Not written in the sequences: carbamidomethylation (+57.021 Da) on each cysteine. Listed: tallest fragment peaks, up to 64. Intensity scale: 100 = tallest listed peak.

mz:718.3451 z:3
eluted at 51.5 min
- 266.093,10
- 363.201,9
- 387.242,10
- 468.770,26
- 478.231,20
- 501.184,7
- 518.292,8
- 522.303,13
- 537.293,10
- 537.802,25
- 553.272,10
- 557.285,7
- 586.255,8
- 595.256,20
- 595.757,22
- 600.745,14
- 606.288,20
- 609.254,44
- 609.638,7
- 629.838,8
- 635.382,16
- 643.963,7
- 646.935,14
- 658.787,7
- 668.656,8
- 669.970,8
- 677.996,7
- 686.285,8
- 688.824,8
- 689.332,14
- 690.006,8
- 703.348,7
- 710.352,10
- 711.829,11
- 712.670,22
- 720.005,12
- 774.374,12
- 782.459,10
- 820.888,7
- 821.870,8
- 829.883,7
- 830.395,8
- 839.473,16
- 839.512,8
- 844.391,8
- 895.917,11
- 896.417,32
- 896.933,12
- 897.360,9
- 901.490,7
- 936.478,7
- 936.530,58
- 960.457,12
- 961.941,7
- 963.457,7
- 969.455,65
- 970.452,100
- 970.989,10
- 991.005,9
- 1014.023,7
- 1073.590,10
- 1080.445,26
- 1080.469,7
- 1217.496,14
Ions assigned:
522.303: y4
635.382: y5
782.459: y6
839.473: y7
936.530: y8
468.770: y8^2
1073.590: y9
537.293: y9^2
1080.445: b9
1217.496: b10
609.254: b10^2
686.285: b12^2
600.745: b10-NH3^2
712.670: precursor-NH3^3
Assignment: NKFDQECASHPGFLTVFR
Est. probability: 0.90
Modifications: only the fixed ones | Error: -1.2 ppm | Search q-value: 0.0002 | Neutral mass: 2152.013 Da

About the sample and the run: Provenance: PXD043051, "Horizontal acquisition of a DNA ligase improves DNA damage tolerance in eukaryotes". Derived from Adineta vaga. Sample details: material: whole animal soluble protein extract. Peptides were generated by digestion with trypsin. Instrument of acquisition: timsTOF Pro.